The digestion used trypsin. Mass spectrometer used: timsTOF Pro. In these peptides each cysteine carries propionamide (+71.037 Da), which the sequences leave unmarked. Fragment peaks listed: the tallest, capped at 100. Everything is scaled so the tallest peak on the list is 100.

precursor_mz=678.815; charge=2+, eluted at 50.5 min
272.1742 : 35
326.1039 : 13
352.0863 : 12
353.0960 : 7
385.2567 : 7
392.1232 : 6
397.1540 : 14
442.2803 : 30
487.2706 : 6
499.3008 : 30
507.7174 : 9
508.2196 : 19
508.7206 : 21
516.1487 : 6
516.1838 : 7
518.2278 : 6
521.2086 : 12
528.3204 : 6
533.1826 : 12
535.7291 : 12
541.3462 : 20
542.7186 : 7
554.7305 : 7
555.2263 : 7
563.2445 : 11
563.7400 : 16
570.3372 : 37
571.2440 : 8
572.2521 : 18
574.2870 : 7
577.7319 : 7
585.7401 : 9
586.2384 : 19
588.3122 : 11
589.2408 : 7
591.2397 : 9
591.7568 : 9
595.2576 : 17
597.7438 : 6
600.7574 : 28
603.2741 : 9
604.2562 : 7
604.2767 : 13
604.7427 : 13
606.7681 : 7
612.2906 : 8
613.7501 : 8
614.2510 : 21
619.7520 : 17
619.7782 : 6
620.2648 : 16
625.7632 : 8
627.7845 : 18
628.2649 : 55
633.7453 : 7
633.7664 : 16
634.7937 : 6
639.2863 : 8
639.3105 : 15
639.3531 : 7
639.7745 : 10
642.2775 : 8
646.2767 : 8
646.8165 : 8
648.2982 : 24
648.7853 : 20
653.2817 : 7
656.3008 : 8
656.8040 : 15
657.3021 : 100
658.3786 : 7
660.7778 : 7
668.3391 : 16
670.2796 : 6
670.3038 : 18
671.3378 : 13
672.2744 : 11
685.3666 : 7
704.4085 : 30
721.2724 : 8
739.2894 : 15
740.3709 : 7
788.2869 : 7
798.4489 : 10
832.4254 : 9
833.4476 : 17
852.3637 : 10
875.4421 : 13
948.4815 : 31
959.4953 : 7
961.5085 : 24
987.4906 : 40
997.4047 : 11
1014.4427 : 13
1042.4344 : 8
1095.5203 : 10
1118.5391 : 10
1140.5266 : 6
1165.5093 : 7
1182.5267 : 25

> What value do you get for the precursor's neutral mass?
1355.615 Da, found by subtracting 1.00728 from the m/z and multiplying the difference by 2.

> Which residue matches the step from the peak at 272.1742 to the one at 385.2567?
gap=113.0825; residue=leucine or isoleucine (L/I); residue mass=113.0841

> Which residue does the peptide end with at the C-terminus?
R, that is, arginine.

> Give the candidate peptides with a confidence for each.
FNM(+15.99)DEYVGLPR
Certainty: 99%

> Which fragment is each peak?
y2 (272.1742), y8 (948.4815), y6 (704.4085), y4 (442.2803), b10 (1182.5267), y5 (541.3462), p-NH3²⁺ (670.3038), y7 (833.4476), y9 (1095.5203), p-CH4SO²⁺ (646.8165), b10-NH3 (1165.5093), y3 (385.2567), b3-NH3 (392.1232)